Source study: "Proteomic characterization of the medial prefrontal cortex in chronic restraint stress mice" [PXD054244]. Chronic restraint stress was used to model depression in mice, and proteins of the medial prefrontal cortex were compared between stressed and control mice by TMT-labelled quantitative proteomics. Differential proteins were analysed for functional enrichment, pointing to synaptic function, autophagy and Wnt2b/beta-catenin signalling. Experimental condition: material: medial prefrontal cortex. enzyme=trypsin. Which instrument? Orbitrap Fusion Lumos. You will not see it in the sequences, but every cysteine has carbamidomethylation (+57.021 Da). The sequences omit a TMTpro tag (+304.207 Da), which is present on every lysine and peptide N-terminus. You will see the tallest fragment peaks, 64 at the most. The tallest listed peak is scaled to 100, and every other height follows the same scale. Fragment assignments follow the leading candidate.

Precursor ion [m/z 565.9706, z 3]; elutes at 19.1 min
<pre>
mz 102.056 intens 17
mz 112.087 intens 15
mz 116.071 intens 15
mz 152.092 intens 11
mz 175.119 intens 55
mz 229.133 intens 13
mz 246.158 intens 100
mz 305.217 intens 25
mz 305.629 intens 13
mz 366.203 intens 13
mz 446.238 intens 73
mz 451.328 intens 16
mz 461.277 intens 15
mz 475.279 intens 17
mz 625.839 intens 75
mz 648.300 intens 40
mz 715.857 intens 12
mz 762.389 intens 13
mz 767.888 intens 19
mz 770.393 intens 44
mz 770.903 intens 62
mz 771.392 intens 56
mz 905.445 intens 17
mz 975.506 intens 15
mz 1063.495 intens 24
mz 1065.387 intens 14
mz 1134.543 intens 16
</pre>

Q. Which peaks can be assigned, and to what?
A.
y_1	175.119
y_2	246.158
y_4	446.238
y_6	648.300
y_9	905.445
y_11	1063.495
y_12	1134.543
b_7^2	475.279
b_10^2	625.839
y_2-NH3	229.133
immonium E	102.056
immonium R-NH3	112.087
intact tag	305.217

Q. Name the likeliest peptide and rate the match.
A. RTASAGTVSDAEAR (0.99)

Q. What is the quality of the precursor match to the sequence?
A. Error +1.6 ppm vs. calculated m/z 565.9697.